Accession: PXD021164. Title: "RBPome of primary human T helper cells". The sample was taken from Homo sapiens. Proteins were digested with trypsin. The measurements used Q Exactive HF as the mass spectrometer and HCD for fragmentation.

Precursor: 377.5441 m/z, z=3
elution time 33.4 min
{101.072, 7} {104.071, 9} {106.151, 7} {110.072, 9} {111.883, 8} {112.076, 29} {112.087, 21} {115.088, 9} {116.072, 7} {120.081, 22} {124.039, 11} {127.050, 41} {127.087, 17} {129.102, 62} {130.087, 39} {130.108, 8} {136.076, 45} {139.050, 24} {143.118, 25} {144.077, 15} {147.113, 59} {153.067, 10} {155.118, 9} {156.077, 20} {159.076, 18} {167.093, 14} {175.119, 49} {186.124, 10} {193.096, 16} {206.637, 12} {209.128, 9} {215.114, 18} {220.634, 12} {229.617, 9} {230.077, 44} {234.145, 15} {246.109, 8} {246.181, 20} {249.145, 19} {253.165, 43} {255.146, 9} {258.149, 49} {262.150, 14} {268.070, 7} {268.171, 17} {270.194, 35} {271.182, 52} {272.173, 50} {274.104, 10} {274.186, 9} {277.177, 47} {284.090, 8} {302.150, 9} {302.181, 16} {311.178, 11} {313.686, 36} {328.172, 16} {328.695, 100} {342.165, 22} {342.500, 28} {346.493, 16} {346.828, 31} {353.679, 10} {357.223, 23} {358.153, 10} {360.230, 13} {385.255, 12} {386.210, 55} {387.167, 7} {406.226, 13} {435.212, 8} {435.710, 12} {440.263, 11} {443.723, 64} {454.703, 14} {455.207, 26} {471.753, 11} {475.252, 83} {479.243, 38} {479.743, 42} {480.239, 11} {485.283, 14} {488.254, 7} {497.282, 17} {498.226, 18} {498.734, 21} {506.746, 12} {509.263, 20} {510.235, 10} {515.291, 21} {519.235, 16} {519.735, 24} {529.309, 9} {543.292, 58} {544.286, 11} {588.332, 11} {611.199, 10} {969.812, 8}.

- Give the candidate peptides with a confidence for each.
  LRSE[Carbamidomethyl]IDNVK
Conf.: 90%

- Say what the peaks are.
  147.113: y1; 246.181: y2; 360.230: y3; 475.252: y4; 588.332: y5; 509.263: y8^2+; 270.194: b2; 357.223: b3; 543.292: b4; 328.695: b5^2+; 386.210: b6^2+; 129.102: y1-H2O; 130.087: y1-NH3; 229.617: y4-NH3^2+; 253.165: b2-NH3; 127.087: b2-NH3^2+; 515.291: a4; 112.087: immonium R-NH3; 130.108: y1-H2O isotope

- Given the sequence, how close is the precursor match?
  +1.2 ppm, based on a calculated m/z of 377.5437.